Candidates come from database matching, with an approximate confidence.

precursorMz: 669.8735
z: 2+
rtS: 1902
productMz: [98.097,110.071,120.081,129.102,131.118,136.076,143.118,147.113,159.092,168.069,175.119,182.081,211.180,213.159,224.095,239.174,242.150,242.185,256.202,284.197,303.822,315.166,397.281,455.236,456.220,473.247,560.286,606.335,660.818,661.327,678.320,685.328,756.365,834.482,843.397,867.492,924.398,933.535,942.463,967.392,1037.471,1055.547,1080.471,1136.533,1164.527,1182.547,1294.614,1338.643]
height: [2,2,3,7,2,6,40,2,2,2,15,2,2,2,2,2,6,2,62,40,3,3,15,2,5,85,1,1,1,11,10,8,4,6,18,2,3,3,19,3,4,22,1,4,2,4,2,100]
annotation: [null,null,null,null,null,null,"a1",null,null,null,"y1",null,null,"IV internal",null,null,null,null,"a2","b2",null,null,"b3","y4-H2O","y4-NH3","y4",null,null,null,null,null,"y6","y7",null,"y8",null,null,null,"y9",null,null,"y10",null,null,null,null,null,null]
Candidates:
1. (cam)-LLIVSAPDPSNR: 70%
Neutral mass: 1337.732 Da

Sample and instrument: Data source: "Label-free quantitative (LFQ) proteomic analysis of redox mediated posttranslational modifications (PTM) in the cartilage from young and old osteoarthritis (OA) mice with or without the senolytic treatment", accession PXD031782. The material is from Mus musculus. Sample conditions: strain: C57BL/6; material: knee joint cartilage; health: osteoarthritis (anterior cruciate ligament transection). Protein digestion was performed with trypsin. Instrument for these spectra: Q Exactive HF.